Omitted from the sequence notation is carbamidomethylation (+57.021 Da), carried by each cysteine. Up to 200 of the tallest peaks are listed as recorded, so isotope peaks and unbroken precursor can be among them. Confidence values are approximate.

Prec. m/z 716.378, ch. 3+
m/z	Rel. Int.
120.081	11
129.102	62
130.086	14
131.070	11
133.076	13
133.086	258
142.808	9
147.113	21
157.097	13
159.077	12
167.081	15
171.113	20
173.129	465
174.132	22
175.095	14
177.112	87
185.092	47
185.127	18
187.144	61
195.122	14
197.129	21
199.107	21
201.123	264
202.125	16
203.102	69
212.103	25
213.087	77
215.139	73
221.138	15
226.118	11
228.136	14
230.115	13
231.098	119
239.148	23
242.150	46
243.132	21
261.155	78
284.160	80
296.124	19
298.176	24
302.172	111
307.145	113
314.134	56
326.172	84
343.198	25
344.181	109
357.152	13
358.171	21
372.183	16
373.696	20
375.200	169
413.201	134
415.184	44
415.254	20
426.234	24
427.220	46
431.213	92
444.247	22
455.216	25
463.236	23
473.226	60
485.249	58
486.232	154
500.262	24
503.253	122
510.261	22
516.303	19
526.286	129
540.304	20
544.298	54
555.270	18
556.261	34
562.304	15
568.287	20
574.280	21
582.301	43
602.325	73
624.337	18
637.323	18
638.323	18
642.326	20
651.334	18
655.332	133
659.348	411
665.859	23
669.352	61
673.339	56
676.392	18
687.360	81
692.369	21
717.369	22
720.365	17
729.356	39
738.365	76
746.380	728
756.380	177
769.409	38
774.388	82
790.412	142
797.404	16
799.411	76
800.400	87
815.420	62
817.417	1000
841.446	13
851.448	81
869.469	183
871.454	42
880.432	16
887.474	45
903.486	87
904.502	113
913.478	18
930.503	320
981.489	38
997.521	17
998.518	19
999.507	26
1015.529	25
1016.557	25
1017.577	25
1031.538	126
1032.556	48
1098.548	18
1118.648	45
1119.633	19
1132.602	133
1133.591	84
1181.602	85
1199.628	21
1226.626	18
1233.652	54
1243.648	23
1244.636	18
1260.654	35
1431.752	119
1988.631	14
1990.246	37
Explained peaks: 147.113 (y1) | 261.155 (y2) | 375.200 (y3) | 503.253 (y4) | 602.325 (y5) | 659.348 (y6) | 746.380 (y7) | 373.696 (y7^2) | 817.417 (y8) | 930.503 (y9) | 1031.538 (y10) | 1132.602 (y11) | 1260.654 (y12) | 201.123 (b2) | 302.172 (b3) | 431.213 (b4) | 544.298 (b5) | 673.339 (b6) | 774.388 (b7) | 887.474 (b8) | 1015.529 (b9) | 129.102 (y1-H2O) | 130.086 (y1-NH3) | 358.171 (y3-NH3) | 485.249 (y4-H2O) | 486.232 (y4-NH3) | 642.326 (y6-NH3) | 729.356 (y7-NH3) | 799.411 (y8-H2O) | 800.400 (y8-NH3) | 913.478 (y9-NH3) | 284.160 (b3-H2O) | 413.201 (b4-H2O) | 526.286 (b5-H2O) | 655.332 (b6-H2O) | 756.380 (b7-H2O) | 869.469 (b8-H2O) | 997.521 (b9-H2O) | 1199.628 (b11-H2O) | 173.129 (a2) | 516.303 (a5) | 157.097 (GV internal) | 159.077 (AS internal) | 185.092 (TT-H2O internal) | 185.127 (IA internal) | 187.144 (LT-CO internal) | 197.129 (LT-H2O internal) | 203.102 (TT internal) | 212.103 (QT-H2O internal) | 213.087 (TE-H2O internal) | 215.139 (LT internal) | 228.136 (VQ internal) | 230.115 (QT internal) | 231.098 (TE internal) | 242.150 (LQ internal) | 243.132 (EL internal) | 326.172 (LTE-H2O internal) | 343.198 (TLQ internal) | 344.181 (LTE internal) | 357.152 (QNN internal) | 444.247 (TLQT internal) | 473.226 (TELE internal) | 174.132 (a2 iso1) | 202.125 (b2 iso1) | 998.518 (b9-H2O iso1)
Shortlist:
1) SLTELETLQTTIASGVQNNK | very high, 99%
Modified residues: none | Formula: C90H155N25O35 | Precursor neutral mass: 2146.112 Da | Stretches of unproven order: S1-L2

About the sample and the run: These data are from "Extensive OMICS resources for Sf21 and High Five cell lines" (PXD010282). Species listed for the study: Spodoptera frugiperda and Trichoplusia ni. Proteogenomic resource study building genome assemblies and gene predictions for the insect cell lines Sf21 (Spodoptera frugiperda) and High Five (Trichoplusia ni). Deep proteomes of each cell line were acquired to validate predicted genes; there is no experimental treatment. For digestion, trypsin was used. Multiply charged fragments may be listed at their singly charged m/z, since the data were charge-deconvoluted.